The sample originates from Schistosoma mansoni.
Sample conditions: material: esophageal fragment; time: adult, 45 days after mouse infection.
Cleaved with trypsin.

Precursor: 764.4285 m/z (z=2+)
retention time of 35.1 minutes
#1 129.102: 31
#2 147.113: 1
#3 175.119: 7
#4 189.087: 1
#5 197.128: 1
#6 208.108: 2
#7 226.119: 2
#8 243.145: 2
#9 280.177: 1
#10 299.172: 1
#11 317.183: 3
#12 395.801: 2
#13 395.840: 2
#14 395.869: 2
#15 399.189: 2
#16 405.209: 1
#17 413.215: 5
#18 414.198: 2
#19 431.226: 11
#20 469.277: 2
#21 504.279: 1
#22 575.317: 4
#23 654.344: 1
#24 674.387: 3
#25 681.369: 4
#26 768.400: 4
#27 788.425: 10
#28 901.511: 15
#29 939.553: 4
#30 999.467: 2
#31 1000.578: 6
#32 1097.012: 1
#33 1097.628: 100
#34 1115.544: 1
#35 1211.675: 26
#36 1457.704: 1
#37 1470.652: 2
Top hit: STKNPVINVAVTER [very strong]
Modified residues: none
Formula: C65H114N20O22
Matched intensity: 75%
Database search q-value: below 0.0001
Measured neutral mass: 1526.842 Da
Peak identities:
#1 129.102: 31 [?]
#2 147.113: 1 [?]
#3 175.119: 7 [y1]
#4 189.087: 1 [b2]
#5 197.128: 1 [internal PV]
#6 208.108: 2 [?]
#7 226.119: 2 [?]
#8 243.145: 2 [internal KN]
#9 280.177: 1 [?]
#10 299.172: 1 [b3-H2O]
#11 317.183: 3 [b3]
#12 395.801: 2 [?]
#13 395.840: 2 [?]
#14 395.869: 2 [?]
#15 399.189: 2 [?]
#16 405.209: 1 [y3]
#17 413.215: 5 [b4-H2O]
#18 414.198: 2 [b4-NH3]
#19 431.226: 11 [b4]
#20 469.277: 2 [?]
#21 504.279: 1 [y4]
#22 575.317: 4 [y5]
#23 654.344: 1 [?]
#24 674.387: 3 [y6]
#25 681.369: 4 [?]
#26 768.400: 4 [?]
#27 788.425: 10 [y7]
#28 901.511: 15 [y8]
#29 939.553: 4 [?]
#30 999.467: 2 [?]
#31 1000.578: 6 [y9]
#32 1097.012: 1 [?]
#33 1097.628: 100 [y10]
#34 1115.544: 1 [?]
#35 1211.675: 26 [y11]
#36 1457.704: 1 [?]
#37 1470.652: 2 [?]